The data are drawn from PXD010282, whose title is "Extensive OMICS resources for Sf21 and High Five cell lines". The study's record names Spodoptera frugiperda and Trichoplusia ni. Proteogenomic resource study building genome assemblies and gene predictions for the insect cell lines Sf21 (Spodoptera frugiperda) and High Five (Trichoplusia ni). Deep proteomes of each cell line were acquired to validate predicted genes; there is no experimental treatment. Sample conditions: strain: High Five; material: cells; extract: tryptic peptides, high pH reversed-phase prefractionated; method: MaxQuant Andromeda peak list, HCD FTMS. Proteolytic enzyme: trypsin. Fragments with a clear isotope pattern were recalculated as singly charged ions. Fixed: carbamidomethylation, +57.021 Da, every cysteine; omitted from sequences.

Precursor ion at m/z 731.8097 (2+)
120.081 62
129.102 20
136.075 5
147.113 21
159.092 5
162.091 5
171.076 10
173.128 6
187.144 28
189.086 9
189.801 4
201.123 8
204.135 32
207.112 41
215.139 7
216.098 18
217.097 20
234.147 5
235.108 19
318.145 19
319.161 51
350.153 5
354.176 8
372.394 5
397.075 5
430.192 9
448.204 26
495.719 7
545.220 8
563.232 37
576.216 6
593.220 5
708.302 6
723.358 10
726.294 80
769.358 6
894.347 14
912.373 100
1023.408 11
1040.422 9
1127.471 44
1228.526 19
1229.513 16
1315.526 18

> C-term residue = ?
K = lysine.

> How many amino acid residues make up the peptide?
12 residues in total.

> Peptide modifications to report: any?
Modified: yes (deamidation on N10).

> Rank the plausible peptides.
FSTSQWYDEN[Deamidated]GK
Confidence: firm, 99%
Competing matches: none found

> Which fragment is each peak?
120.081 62 immonium F
129.102 20 y1-H2O
136.075 5 immonium Y
147.113 21 y1
159.092 5 immonium W
162.091 5 ?
171.076 10 int ST-H2O
173.128 6 ?
187.144 28 ?
189.086 9 int ST
189.801 4 ?
201.123 8 ?
204.135 32 y2
207.112 41 a2
215.139 7 ?
216.098 18 int SQ
217.097 20 b2-H2O
234.147 5 ?
235.108 19 b2
318.145 19 b3-H2O
319.161 51 y3
350.153 5 ?
354.176 8 ?
372.394 5 ?
397.075 5 ?
430.192 9 y4-H2O
448.204 26 y4
495.719 7 ?
545.220 8 y5-H2O
563.232 37 y5
576.216 6 ?
593.220 5 ?
708.302 6 ?
723.358 10 ?
726.294 80 y6
769.358 6 ?
894.347 14 ?
912.373 100 y7
1023.408 11 y8-NH3
1040.422 9 y8
1127.471 44 y9
1228.526 19 ?
1229.513 16 ?
1315.526 18 ?

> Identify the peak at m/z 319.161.
Peak m/z 319.161 -> y3: the last 3 residues (NGK), charge 1+.

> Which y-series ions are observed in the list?
y1, y2, y3, y4, y5, y6, y7, y8 and y9.